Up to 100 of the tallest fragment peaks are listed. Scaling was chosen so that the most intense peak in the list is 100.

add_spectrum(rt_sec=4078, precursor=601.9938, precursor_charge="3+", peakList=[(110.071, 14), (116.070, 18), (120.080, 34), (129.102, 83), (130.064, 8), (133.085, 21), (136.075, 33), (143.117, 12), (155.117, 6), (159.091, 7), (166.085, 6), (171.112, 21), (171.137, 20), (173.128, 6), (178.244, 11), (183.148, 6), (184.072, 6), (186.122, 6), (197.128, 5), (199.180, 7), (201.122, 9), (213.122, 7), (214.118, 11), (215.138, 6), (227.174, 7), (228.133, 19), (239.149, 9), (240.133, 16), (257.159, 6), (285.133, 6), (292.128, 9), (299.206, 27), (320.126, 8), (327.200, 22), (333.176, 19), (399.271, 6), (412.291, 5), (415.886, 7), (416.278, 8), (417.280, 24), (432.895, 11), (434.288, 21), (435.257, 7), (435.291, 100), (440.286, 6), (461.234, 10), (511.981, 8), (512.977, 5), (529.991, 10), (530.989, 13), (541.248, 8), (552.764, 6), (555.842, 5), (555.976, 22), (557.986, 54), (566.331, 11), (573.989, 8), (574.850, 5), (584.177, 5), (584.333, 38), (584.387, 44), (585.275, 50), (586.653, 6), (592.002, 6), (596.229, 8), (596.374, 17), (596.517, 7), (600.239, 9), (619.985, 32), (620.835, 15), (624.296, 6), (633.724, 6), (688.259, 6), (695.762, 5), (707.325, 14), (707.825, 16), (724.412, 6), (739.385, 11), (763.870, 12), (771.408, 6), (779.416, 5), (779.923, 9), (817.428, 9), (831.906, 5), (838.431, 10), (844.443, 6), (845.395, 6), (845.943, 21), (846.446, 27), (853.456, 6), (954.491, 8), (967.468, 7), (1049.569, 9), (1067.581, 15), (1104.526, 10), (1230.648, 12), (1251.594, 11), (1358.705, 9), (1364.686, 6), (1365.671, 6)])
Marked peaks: 110.071 Imm-H, 120.080 Imm-F, 136.075 Imm-Y, 143.117 a2, 171.112 b2, 214.118 GGV internal, 228.133 b3, 299.206 a4, 327.200 b4, 333.176 y3, 412.291 a5, 440.286 b5, 461.234 y4, 552.764 y9 2+, 624.296 y5, 739.385 y12 2+, 817.428 y14 2+, 838.431 y7, 845.943 y15 2+, 846.446 y15 2+ 13C, 967.468 y8, 1049.569 b10-H2O, 1067.581 b10, 1104.526 y9, 1251.594 y10, 1364.686 y11
Sequence: IGGVILFHETLYQKAD
Estimated probability: 0.99
Molecular formula: C84H130N20O24
Monoisotopic mass: 1802.9567 Da
Precursor mass error: +1.6 ppm
Cleavages seen: 13 of 15
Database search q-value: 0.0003
Protein's organism: Homo sapiens
Order taken from the database: K14-D16

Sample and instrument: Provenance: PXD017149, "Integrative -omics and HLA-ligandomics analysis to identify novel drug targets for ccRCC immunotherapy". The sample was obtained from Homo sapiens. HLA class I (W6/32) and class II (Tü39, L243) peptide complexes immunoaffinity purified from tissue; peptides analysed by reversed-phase nanoLC-MS/MS on LTQ Orbitrap, five technical replicates per sample; Proteome Discoverer search, unspecific cleavage, 5% FDR. The sample: material: tumor tissue; clinical group: clear cell renal cell carcinoma; extract: HLA class II peptides (Tü39 and L243 immunoprecipitation). The peptides went into the measurement without being digested by a protease. The instrument was LTQ Orbitrap, and the fragmentation method was HCD.